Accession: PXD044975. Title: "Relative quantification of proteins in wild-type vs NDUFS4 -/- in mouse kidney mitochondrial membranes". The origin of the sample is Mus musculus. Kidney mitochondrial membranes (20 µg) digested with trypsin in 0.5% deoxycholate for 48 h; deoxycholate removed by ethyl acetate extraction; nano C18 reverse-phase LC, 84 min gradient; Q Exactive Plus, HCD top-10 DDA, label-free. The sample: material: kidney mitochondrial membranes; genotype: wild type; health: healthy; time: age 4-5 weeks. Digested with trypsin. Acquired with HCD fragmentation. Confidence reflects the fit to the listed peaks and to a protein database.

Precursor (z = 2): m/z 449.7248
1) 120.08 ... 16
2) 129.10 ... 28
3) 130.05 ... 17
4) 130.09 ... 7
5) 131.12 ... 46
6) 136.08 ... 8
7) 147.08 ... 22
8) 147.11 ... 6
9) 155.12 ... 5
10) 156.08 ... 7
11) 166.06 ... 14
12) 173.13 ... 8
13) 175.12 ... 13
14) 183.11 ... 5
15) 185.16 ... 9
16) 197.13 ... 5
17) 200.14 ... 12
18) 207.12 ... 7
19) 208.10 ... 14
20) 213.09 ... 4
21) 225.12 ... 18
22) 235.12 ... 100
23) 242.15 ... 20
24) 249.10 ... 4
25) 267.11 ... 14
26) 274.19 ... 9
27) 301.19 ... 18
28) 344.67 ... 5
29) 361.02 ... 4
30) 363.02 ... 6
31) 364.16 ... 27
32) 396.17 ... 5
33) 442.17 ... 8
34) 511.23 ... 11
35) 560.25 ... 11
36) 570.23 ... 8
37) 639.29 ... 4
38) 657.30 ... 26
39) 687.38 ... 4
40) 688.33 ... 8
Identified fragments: PHE internal 364.16, y5 657.30, y1 147.08, b2 242.15, b2-NH3 225.12, y1-NH3 130.05, F immonium 120.08, y4 560.25, PHEF internal 511.23, y5-H2O 639.29
Putative peptide: LQPHEFQ
Conf.: 0.90
Modified residues: none; Molecular formula: C41H59N11O12; Matched intensity: 31%; Bonds covered: 3 of 6; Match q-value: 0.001; From protein: Dihydrolipoyllysine-residue acetyltransferase component of pyruvate dehydrogenase complex, mitochondrial (Dlat, Q8BMF4); Location: 548-554; Precursor neutral mass: 897.435 Da; Peptide ends: one end was not made by the enzyme